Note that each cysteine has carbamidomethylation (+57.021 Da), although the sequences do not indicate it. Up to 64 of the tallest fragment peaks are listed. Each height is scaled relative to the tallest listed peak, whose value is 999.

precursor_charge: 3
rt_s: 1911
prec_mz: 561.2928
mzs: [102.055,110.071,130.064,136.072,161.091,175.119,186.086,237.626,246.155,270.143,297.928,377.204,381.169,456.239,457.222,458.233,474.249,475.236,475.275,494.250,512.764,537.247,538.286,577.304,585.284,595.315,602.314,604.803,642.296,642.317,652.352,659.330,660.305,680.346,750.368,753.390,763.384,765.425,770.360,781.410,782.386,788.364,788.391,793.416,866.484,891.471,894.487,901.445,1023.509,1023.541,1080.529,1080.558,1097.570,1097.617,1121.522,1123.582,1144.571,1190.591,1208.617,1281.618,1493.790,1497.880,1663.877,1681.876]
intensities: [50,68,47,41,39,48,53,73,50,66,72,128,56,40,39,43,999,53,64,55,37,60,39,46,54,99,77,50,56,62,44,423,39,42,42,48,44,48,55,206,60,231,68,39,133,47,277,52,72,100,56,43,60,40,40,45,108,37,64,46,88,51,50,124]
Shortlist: {"TSVLHGWLEGQPMAR": 0.90}
Elemental formula: C74H116N22O21S
Calculated mass: 1680.8406 Da
Backbone bonds with an ion: 11 of 14
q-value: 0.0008
Measured neutral mass: 1680.857 Da
Stretches of unproven order: T1-S2, V3-L4, P12-M13
Explained peaks: Imm-E at 102.055, Imm-H at 110.071, a2 at 161.091, y1 at 175.119, internal-GQ at 186.086, y4^2 at 237.626, y2 at 246.155, b3-18 at 270.143, internal-HGW at 381.169, y4-18 at 456.239, y4-17 at 457.222, y4 at 474.249, internal-LHGW at 494.250, b6-18 at 577.304, y5-17 at 585.284, b6 at 595.315, y5 at 602.314, b11^2 at 604.803, y6-17 at 642.296, y6 at 659.330, b7-18 at 763.384, y7-18 at 770.360, b7 at 781.410, y14-17^2 at 782.386, y7 at 788.364, a8 at 866.484, b8 at 894.487, y8 at 901.445, b9 at 1023.541, b10 at 1080.558, y10 at 1144.571, b11-18 at 1190.591, b11 at 1208.617, y11 at 1281.618, y13 at 1493.790

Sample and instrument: The sample derives from Schistosoma haematobium. Protease used: trypsin. Data were collected on TripleTOF 5600.